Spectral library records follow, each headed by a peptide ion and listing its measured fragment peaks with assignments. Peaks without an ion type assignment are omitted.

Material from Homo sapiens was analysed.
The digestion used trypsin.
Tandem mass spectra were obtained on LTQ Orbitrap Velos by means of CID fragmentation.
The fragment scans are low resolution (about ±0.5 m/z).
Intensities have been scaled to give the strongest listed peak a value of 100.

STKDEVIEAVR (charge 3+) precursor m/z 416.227
474.28 100 y4 / 660.32 77 b6 / 294.22 45 y5++ / 387.26 37 b7++ / 345.23 30 y3 / 587.38 23 y5 / 451.82 20 b8++ / 661.34 12 b6 isotope / 475.29 12 y4 isotope / 330.70 12 b6++
773.38 11 b7 / 529.96 10 y9++ / 378.14 9 b7-H2O++ / 274.17 8 y2 / 442.80 7 b8-H2O++ / 175.06 7 y1 / 561.24 7 b5 / 487.34 6 b9++ / 642.35 5 b6-H2O / 321.74 4 b6-H2O++
237.64 4 y4++ / 588.38 4 y5 isotope / 456.26 3 y4-H2O / 774.44 3 b7 isotope / 457.27 1 y4-H2O isotope
Est. probability: 99%

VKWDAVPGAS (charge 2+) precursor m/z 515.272
699.41 100 b6 / 331.18 64 y4 / 506.08 16 p-H2O++ / 462.78 16 b9++ / 600.33 10 b5 / 700.40 7 b6 isotope / 430.27 6 y5 / 924.50 5 b9 / 802.40 4 y8 / 313.17 4 y4-H2O
529.32 2 b4 / 853.43 2 b8 / 796.40 1 b7
Est. probability: 99%